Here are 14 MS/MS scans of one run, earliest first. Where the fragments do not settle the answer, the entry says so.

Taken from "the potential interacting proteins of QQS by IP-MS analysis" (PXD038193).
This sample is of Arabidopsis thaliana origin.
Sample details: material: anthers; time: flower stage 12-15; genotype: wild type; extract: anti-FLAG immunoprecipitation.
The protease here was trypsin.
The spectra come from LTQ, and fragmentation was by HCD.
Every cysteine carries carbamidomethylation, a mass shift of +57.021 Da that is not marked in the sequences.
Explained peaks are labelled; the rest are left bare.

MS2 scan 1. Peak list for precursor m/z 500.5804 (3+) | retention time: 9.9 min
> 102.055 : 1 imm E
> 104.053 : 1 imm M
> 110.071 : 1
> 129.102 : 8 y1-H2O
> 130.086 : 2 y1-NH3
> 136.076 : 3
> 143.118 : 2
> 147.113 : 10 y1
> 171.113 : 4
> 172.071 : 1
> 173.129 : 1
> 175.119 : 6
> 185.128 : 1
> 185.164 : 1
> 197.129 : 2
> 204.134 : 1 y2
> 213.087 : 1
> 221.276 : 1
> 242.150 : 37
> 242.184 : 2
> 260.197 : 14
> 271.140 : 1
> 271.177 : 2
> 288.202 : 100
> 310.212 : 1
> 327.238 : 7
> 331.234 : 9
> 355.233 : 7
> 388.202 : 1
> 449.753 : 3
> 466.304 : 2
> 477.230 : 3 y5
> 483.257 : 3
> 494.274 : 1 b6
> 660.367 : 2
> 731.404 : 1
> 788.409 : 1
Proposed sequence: KPPGGGLGGGGGMGSEGK, probability 60%; else something else, probability 40%
Observed mass: 1498.719 Da

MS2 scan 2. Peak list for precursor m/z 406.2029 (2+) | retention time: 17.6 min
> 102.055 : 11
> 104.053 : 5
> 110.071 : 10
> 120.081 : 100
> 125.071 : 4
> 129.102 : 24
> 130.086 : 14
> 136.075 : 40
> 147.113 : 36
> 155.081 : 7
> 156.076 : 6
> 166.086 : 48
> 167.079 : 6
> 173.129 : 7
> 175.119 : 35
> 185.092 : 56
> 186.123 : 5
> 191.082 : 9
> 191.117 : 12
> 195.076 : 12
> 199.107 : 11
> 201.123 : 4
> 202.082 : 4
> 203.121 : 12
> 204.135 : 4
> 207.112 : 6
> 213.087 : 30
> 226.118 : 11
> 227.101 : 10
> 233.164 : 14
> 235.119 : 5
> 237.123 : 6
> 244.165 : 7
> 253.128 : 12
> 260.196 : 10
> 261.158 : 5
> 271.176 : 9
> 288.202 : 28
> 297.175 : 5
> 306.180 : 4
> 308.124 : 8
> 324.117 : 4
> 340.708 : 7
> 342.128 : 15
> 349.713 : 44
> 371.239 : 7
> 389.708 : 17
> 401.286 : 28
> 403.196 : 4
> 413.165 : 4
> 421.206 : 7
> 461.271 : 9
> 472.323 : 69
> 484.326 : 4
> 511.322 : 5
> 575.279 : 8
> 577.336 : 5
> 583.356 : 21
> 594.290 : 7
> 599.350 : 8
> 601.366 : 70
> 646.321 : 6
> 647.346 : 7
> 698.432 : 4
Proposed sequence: unknown
Observed mass: 810.391 Da

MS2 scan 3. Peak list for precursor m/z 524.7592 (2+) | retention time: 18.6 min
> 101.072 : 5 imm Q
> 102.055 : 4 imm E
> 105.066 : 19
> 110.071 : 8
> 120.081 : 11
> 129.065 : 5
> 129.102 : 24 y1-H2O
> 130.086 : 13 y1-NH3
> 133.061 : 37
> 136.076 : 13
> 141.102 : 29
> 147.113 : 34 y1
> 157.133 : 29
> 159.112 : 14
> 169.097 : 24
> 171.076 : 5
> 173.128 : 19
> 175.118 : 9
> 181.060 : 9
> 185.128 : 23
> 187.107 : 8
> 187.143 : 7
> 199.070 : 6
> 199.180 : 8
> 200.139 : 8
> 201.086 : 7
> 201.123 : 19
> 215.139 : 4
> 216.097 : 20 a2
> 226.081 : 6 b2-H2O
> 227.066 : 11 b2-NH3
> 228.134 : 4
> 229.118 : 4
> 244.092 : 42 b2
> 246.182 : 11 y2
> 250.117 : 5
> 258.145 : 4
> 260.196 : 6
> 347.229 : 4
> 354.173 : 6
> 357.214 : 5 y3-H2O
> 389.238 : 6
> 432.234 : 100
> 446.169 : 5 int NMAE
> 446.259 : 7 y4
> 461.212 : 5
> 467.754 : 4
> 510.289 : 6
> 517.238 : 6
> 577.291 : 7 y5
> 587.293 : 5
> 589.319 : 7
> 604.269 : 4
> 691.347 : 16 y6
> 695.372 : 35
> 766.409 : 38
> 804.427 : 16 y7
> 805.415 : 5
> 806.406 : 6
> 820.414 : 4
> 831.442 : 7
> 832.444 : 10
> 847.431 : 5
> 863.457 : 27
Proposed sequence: DQINMAEVK picked at isotope +1, probability 90%
Share of listed intensity explained: 26%
Cleavages seen: 6 of 8
Observed mass: 1047.504 Da (M+1 peak)

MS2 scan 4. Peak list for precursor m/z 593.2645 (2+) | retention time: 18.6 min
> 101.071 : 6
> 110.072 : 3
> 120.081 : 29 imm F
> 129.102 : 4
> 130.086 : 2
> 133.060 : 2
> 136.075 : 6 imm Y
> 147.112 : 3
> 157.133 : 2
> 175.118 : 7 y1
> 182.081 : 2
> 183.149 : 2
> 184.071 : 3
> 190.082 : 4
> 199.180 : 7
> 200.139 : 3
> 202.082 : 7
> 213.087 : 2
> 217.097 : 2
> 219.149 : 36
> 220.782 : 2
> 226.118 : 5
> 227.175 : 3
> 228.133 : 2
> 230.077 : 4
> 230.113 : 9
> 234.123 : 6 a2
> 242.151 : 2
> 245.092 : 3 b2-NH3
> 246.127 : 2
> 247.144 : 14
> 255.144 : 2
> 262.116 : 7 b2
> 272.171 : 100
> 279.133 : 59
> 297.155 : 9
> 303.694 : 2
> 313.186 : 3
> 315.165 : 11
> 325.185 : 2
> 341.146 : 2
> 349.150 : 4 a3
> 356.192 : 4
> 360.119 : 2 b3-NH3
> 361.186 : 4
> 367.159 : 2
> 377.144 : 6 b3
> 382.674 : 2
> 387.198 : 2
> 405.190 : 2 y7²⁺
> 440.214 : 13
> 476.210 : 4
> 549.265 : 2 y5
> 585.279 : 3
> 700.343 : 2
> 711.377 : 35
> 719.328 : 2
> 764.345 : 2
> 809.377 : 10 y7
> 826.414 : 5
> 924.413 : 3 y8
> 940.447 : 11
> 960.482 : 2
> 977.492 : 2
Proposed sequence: NFDPYSDTAR, probability 35%; else something else, probability 65%
Observed mass: 1184.514 Da

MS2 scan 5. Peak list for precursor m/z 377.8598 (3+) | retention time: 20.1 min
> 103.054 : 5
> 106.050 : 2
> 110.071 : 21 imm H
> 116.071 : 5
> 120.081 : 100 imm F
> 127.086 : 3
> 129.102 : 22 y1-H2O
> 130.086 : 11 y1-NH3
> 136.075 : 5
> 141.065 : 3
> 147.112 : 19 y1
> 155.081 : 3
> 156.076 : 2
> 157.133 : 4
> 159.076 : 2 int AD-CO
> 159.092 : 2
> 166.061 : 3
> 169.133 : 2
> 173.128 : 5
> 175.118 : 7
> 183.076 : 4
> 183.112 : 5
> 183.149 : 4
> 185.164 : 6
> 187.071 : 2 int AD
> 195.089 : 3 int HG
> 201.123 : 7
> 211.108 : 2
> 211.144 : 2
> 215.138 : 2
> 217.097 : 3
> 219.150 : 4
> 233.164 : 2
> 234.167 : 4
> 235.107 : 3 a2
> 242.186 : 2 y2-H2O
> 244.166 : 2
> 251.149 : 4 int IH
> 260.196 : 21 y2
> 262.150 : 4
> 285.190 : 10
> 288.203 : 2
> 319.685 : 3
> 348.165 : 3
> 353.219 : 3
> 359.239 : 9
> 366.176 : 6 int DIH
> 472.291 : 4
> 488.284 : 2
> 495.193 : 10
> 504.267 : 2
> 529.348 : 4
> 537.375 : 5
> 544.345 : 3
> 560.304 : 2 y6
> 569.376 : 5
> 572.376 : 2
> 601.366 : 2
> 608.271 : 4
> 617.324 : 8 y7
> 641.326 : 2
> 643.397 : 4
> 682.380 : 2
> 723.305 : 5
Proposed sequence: FDIHGGGADLK picked at isotope +2, probability 55%; else something else, probability 45%
Observed mass: 1130.558 Da (M+2 peak)

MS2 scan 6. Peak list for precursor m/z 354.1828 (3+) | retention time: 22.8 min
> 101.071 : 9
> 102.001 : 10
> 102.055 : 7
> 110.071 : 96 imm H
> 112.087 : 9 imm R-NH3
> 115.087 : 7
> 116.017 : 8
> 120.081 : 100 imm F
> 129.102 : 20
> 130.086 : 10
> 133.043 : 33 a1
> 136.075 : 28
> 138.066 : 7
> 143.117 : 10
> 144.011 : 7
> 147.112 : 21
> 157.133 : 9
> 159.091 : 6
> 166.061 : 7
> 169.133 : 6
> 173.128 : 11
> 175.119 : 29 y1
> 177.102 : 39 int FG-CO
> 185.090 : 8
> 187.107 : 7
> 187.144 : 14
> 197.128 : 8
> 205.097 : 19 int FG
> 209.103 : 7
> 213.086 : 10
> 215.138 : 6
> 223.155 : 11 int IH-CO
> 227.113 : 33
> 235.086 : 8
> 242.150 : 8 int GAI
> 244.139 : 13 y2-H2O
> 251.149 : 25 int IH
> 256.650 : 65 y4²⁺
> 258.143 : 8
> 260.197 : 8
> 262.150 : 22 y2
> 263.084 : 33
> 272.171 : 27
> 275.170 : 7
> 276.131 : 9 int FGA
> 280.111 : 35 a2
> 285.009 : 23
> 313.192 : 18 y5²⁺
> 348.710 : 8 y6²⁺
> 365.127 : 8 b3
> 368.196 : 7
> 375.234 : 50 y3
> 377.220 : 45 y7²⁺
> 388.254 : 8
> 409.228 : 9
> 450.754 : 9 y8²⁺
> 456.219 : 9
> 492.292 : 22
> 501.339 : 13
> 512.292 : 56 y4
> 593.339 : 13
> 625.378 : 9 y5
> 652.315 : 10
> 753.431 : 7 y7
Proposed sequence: CFGAIHLSR, probability 99%
Share of listed intensity explained: 60%
Cleavages seen: 8 of 8
Observed mass: 1059.527 Da

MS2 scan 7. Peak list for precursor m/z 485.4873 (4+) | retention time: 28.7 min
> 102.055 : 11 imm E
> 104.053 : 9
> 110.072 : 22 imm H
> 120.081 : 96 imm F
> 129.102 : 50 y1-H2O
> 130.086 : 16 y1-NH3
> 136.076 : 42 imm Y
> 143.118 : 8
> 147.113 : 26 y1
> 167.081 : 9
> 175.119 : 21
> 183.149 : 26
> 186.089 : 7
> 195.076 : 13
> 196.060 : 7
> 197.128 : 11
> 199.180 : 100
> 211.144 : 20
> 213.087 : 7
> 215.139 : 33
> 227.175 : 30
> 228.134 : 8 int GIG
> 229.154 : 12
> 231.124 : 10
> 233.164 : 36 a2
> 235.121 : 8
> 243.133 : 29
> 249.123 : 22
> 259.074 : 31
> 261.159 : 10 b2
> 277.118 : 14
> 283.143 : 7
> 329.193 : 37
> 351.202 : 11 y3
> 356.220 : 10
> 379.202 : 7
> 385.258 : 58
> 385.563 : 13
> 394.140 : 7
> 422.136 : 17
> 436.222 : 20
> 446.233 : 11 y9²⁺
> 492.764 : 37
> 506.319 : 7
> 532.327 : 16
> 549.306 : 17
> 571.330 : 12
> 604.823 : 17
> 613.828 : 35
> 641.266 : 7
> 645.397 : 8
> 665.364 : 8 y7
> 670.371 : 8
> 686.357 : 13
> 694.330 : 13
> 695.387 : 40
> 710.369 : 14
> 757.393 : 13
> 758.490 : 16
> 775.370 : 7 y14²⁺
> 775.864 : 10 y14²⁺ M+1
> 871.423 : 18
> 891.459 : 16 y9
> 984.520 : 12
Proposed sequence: IFEYDDKHPEGSGIGFK, probability 85%; else something else, probability 15%
Share of listed intensity explained: 30%
Cleavages seen: 6 of 16
From protein: Trifunctional UDP-glucose 4,6-dehydratase/UDP-4-keto-6-deoxy-D-glucose 3,5-epimerase/UDP-4-keto-L-rhamnose-reductase RHM1 (RHM1, Q9SYM5)
Residues: 488-504
Observed mass: 1937.920 Da

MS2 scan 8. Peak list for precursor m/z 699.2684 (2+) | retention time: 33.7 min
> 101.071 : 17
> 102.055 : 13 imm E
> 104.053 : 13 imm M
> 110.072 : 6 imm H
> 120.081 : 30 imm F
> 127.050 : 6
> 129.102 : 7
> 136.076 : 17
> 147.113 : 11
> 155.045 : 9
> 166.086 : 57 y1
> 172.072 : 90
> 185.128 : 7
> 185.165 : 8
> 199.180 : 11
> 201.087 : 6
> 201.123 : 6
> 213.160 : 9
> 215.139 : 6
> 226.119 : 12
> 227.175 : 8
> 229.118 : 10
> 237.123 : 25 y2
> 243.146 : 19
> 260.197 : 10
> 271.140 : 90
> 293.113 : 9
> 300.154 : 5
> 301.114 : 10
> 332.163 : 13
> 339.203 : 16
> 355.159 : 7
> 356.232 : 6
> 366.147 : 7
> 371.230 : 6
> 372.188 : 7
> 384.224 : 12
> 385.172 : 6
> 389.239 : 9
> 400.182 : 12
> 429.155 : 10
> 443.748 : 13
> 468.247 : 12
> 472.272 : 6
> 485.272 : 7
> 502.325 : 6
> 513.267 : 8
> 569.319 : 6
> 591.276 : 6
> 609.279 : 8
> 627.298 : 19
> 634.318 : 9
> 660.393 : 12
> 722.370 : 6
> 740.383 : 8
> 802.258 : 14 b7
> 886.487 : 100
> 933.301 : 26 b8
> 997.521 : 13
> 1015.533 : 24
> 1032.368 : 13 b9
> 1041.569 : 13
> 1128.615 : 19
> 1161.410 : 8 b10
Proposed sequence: NDCHGSMMVEAF, probability 85%; else something else, probability 15%
Share of listed intensity explained: 21%
Cleavages seen: 5 of 11
From protein: F17A17.37 protein (ATHA2-1, Q9SFB1)
Residues: 289-300
Observed mass: 1396.522 Da

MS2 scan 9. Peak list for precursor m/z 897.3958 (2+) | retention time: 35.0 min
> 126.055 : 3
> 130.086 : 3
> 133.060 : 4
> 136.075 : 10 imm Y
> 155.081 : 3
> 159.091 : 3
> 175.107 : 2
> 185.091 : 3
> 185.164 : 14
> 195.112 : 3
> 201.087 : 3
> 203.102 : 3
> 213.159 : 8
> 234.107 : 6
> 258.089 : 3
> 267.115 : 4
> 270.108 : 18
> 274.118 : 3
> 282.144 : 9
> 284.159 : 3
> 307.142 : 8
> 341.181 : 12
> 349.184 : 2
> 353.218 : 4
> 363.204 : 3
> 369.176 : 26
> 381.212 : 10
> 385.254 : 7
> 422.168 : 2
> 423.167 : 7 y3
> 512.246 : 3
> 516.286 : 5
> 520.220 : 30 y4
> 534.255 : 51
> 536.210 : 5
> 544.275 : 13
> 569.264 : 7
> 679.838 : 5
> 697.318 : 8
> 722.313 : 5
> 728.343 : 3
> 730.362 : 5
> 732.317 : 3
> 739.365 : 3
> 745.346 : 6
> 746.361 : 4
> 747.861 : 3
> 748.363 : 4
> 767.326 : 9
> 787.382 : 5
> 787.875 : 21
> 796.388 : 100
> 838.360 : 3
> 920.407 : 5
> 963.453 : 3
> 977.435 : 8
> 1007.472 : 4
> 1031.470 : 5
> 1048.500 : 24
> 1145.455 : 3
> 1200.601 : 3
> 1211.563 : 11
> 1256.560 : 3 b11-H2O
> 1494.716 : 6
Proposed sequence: IHDENSSLYNTPPCF, probability 60%; else something else, probability 40%
Observed mass: 1792.777 Da

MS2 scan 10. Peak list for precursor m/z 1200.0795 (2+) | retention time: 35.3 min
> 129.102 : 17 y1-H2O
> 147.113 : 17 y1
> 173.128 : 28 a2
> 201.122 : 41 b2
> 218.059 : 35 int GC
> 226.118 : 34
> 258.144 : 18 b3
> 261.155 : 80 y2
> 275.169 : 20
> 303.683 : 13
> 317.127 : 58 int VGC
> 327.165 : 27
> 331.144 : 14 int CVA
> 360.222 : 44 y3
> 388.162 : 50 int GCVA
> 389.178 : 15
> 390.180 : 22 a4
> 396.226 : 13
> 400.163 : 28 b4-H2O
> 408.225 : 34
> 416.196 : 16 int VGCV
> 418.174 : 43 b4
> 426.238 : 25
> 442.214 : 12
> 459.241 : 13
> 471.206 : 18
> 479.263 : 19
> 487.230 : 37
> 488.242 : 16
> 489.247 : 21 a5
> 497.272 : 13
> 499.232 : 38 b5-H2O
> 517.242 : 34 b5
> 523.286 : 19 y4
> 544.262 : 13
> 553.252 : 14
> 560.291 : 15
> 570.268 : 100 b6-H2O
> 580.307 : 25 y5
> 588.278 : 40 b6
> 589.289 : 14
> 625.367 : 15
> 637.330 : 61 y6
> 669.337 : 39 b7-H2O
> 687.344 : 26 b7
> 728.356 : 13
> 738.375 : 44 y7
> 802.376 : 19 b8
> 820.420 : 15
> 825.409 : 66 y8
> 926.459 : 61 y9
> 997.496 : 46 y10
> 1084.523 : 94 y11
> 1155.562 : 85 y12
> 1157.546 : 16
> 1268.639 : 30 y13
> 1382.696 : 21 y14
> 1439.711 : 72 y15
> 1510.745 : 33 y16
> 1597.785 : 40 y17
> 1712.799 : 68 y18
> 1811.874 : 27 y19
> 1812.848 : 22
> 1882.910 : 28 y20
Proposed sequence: TVGCVAVDSAGNLASATSTGGYVNK, probability 99%
Share of listed intensity explained: 79%
Cleavages seen: 23 of 24
Observed mass: 2398.144 Da

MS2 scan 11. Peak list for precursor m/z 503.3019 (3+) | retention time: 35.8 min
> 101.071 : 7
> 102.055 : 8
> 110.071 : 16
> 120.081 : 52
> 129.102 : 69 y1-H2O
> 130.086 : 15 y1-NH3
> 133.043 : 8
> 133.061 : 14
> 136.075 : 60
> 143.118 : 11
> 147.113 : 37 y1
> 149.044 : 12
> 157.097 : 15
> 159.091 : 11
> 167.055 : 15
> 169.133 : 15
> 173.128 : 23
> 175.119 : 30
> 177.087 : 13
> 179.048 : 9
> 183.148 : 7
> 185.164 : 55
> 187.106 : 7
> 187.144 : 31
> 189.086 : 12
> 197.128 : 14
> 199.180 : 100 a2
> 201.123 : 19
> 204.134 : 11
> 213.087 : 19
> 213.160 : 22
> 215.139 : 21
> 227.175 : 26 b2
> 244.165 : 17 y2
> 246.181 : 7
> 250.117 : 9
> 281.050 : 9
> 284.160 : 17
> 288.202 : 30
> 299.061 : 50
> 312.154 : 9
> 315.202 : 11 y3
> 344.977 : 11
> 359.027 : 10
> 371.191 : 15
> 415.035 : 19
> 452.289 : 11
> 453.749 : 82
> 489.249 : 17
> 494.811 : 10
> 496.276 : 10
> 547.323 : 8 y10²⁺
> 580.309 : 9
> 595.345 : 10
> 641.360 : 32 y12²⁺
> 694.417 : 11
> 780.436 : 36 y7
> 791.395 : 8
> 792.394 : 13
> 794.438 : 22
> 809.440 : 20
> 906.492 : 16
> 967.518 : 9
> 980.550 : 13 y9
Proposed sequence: LISTLSIPRPDAPK, probability 99%
Share of listed intensity explained: 27%
Cleavages seen: 7 of 13
From protein: WD repeat-containing protein VIP3 (VIP3, Q9SZQ5)
Residues: 137-150
Observed mass: 1506.884 Da

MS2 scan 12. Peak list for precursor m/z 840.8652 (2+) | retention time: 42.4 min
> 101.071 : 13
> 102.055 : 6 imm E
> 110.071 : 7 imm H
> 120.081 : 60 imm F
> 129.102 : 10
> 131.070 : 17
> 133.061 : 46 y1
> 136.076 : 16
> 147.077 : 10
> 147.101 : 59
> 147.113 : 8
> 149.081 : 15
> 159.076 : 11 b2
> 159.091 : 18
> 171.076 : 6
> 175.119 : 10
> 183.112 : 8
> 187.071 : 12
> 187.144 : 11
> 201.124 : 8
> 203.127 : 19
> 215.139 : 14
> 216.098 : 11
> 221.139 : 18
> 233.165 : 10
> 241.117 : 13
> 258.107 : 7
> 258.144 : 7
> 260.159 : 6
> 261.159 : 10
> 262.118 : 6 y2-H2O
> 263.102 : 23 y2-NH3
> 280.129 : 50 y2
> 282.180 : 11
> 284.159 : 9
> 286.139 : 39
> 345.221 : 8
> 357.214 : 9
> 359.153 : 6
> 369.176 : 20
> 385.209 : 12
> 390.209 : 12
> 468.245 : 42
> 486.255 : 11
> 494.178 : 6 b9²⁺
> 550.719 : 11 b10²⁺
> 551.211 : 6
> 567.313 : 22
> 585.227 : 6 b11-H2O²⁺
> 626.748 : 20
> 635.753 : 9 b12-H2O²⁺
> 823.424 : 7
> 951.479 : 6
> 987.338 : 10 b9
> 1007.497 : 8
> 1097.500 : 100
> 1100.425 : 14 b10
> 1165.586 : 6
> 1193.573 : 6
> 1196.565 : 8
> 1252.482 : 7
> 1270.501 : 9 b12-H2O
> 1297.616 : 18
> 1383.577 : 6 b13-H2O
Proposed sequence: TGEDDCHTALSTLFN, probability 80%; else something else, probability 20%
Observed mass: 1679.716 Da

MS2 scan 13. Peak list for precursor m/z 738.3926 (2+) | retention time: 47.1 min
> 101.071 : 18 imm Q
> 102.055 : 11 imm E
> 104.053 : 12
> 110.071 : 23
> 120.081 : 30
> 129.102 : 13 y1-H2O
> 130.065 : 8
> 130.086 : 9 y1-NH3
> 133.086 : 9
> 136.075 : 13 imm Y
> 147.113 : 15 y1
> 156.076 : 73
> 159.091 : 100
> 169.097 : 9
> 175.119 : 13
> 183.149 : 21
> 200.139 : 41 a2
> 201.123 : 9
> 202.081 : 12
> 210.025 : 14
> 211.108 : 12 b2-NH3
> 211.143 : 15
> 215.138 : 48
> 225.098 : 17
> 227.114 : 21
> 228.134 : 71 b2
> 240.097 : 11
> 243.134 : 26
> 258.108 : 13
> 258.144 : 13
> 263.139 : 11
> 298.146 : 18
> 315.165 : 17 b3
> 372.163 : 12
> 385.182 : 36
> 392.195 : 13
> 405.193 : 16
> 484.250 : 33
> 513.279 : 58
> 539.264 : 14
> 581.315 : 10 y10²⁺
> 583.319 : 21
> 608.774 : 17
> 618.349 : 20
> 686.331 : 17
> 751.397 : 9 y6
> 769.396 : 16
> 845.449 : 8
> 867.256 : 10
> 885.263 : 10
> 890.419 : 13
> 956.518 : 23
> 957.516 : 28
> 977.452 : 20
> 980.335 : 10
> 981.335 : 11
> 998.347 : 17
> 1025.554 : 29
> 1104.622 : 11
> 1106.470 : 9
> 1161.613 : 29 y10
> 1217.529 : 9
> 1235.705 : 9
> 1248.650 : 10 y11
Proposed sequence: NLSPAELYEQAIK, probability 60%; else something else, probability 40%
Observed mass: 1474.771 Da

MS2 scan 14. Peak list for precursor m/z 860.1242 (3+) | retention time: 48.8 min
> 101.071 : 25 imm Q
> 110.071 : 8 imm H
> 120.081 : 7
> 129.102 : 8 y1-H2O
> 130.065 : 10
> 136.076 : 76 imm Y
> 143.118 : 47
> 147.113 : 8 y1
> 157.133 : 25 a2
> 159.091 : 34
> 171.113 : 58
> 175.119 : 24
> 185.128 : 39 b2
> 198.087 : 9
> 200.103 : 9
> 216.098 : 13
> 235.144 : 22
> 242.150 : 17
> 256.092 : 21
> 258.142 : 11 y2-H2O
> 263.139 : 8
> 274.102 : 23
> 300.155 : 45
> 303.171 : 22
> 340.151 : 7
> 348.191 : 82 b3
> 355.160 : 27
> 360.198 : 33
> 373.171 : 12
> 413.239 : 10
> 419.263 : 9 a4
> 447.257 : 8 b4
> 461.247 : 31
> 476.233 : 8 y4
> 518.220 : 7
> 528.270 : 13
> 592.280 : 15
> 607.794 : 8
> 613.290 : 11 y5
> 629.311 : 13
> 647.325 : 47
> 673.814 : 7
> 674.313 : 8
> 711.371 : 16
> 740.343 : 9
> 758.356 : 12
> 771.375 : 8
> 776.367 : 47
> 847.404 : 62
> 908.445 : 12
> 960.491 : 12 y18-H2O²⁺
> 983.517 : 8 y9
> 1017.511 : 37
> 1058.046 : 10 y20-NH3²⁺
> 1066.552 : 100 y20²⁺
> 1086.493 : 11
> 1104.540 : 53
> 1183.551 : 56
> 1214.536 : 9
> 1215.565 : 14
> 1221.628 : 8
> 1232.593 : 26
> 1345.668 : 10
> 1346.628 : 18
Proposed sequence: AIYVPPAQQGTIDLQSGILHAEEK, probability 90%
Share of listed intensity explained: 31%
Cleavages seen: 7 of 23
Observed mass: 2577.351 Da